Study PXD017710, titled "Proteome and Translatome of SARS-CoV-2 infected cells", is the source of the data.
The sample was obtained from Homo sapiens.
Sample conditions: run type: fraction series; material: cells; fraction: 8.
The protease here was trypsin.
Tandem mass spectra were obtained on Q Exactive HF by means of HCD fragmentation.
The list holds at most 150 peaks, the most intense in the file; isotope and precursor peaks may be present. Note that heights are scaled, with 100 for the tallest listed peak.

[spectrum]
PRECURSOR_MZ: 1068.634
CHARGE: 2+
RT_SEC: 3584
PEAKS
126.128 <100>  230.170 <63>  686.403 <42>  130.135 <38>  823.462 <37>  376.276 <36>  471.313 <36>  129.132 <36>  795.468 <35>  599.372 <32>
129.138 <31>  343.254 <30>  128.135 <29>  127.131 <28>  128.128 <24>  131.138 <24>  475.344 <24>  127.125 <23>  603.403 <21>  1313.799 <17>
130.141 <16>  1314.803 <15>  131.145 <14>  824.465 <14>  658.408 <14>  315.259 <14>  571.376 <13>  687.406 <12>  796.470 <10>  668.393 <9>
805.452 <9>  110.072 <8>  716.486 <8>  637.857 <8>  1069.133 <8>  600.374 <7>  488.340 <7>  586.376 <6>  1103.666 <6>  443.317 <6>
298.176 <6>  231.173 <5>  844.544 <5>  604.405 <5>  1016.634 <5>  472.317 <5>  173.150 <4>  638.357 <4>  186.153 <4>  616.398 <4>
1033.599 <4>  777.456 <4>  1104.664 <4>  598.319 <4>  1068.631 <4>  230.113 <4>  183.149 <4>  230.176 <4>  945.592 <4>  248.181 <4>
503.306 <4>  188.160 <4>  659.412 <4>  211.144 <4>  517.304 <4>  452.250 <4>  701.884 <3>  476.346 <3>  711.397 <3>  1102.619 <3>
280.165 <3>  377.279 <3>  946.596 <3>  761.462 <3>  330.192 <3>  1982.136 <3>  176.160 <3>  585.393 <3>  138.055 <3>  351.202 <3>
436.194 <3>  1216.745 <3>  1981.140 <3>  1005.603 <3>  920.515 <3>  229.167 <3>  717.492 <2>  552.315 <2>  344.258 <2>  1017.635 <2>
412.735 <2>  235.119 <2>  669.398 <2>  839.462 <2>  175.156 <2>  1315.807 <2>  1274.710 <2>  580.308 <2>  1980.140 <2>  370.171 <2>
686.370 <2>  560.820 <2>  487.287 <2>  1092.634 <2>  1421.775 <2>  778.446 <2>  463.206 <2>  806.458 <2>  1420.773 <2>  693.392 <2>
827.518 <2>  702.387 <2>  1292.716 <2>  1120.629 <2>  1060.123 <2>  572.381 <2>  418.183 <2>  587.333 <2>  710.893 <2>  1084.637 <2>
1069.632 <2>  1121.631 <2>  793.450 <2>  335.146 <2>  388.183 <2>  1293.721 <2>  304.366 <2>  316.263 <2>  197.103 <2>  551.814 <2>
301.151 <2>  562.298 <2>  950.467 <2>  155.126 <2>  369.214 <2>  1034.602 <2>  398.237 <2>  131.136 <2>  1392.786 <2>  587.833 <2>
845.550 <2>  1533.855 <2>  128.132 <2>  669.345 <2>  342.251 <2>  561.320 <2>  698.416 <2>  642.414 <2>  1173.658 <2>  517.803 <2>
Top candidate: (+229.16)-LQQSHPLSATQIQVK(+229.16)
ID confidence: 99%
Alternatives: none
Formula: C89[13C]8H164N24[15N]2O27
Backbone bonds with an ion: 14 of 14
Protein match: Spectrin alpha chain, non-erythrocytic 1 (SPTAN1, Q13813)
Protein positions: 321-335
Precursor neutral mass: 2135.253 Da
Assigned peaks: 110.072 (immonium H), 126.128 (tag reporter), 127.125 (tag reporter), 127.131 (tag reporter), 128.128 (tag reporter), 128.132 (tag reporter), 128.135 (tag reporter), 129.132 (tag reporter), 129.138 (tag reporter), 130.135 (tag reporter), 130.141 (tag reporter), 131.136 (tag reporter), 131.138 (tag reporter), 131.145 (tag reporter), 183.149 (internal-PL-CO), 211.144 (internal-PL), 230.113 (internal-TQ), 230.170 (cleaved tag), 231.173 (cleaved tag M+1), 235.119 (internal-HP), 280.165 (internal-PLS-H2O), 298.176 (internal-PLS), 301.151 (internal-ATQ), 315.259 (a1+), 316.263 (a1+ M+1), 343.254 (b1+), 344.258 (b1+ M+1), 369.214 (internal-PLSA), 376.276 (y1+), 377.279 (y1+ M+1), 388.183 (internal-SATQ), 443.317 (a2+), 471.313 (b2+), 472.317 (b2+ M+1), 475.344 (y2+), 476.346 (y2+ M+1), 517.304 (b7++), 517.803 (b7++ M+1), 551.814 (b8-H2O++), 560.820 (b8++), 561.320 (b8++ M+1), 571.376 (a3+), 572.381 (a3+ M+1), 585.393 (y3-H2O+), 586.376 (y3-NH3+), 587.333 (b9-H2O++), 587.833 (b9-H2O++ M+1), 598.319 (internal-PLSATQ), 599.372 (b3+), 600.374 (b3+ M+1), 603.403 (y3+), 604.405 (y3+ M+1), 637.857 (b10-H2O++), 638.357 (b10-H2O++ M+1), 658.408 (a4+), 659.412 (a4+ M+1), 668.393 (b4-H2O+), 669.398 (b4-H2O+ M+1), 686.403 (b4+), 687.406 (b4+ M+1), 701.884 (b11-H2O++), 702.387 (b11-H2O++ M+1), 710.893 (b11++), 711.397 (b11++ M+1), 716.486 (y4+), 717.492 (y4+ M+1), 795.468 (a5+), 796.470 (a5+ M+1), 805.452 (b5-H2O+), 806.458 (b5-H2O+ M+1), 823.462 (b5+), 824.465 (b5+ M+1), 827.518 (y5-NH3+), 844.544 (y5+), 845.550 (y5+ M+1), 920.515 (b6+), 945.592 (y6+), 946.596 (y6+ M+1), 1005.603 (a7+), 1016.634 (y7+), 1017.635 (y7+ M+1), 1033.599 (b7+), 1034.602 (b7+ M+1), 1060.123 (precursor-NH3++), 1068.631 (precursor++), 1069.133 (precursor++ M+1), 1069.632 (precursor++ M+2), 1092.634 (a8+), 1102.619 (b8-H2O+), 1103.666 (y8+), 1104.664 (y8+ M+1), 1120.629 (b8+), 1121.631 (b8+ M+1), 1173.658 (b9-H2O+), 1216.745 (y9+), 1274.710 (b10-H2O+), 1292.716 (b10+), 1293.721 (b10+ M+1), 1313.799 (y10+), 1314.803 (y10+ M+1), 1315.807 (y10+ M+2), 1392.786 (a11+), 1420.773 (b11+), 1421.775 (b11+ M+1), 1533.855 (b12+)